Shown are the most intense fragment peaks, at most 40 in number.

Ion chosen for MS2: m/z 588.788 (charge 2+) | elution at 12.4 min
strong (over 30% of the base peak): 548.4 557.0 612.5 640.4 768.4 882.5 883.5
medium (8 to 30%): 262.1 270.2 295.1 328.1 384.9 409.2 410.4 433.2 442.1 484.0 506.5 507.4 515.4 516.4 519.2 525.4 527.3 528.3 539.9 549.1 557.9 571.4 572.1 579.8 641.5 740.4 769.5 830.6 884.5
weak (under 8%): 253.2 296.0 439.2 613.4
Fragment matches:
m/z 295.1: y2
m/z 409.2: y3
m/z 270.2: b2
m/z 527.3: b4
m/z 640.4: b5
m/z 768.4: b6
m/z 384.9: b6++
m/z 882.5: b7
m/z 515.4: b8++
m/z 519.2: y4-H2O
m/z 253.2: b2-NH3
m/z 579.8: p-H2O++
m/z 528.3: b4 isotope
m/z 641.5: b5 isotope
m/z 769.5: b6 isotope
Interpretation: IREQIQNM(ox)E
Estimated confidence: secure, 99%
Not ruled out: n/a
Modifications: oxidation on M8; Molecular formula: C47H81N15O18S; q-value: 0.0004; Neutral mass: 1175.561 Da

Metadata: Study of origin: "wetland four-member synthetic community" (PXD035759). Recorded for this sample: organism: Ruminiclostridium cellulolyticum + Desulfovibrio vulgaris + Methanospirillum hungatei + Methanosaeta concilii; strain: H10 + Hildenborough + JF-1 + GP6; material: cells (quad-culture cell pellet); medium: modified VM medium with 10 g/L cellulose. Enzyme: trypsin. Precursors were fragmented using HCD; instrument: LTQ Orbitrap Elite. Low-resolution MS/MS; allow 0.5 m/z on fragment masses.